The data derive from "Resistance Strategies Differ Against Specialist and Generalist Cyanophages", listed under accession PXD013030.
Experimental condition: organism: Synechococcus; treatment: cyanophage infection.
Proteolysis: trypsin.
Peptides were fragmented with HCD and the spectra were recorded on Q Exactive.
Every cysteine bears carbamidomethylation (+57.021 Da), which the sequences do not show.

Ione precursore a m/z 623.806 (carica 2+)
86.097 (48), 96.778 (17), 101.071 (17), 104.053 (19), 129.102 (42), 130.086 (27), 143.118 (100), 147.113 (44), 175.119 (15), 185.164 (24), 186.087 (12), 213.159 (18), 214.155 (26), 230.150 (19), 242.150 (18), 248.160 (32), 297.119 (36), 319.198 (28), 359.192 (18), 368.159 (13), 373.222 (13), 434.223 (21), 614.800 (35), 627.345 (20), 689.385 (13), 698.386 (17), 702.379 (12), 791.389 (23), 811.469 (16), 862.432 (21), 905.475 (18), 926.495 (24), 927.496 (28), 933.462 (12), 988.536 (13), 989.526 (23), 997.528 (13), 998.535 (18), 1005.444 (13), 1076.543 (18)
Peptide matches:
1. QGQAATEDWIK (very high, 99%)
Modified residues: none
Formula: C54H83N15O19
Explained intensity: 35%
Backbone bonds with an ion: 5 of 10
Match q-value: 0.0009
Residues whose order the peaks leave open: Q1-G2, T6-I10
Ion assignments:
147.113	y1
791.389	y6
862.432	y7
933.462	y8
186.087	b2
129.102	y1-H2O
130.086	y1-NH3
297.119	b3-NH3
368.159	b4-NH3
101.071	a1
614.800	precursor-H2O++
86.097	immonium L/I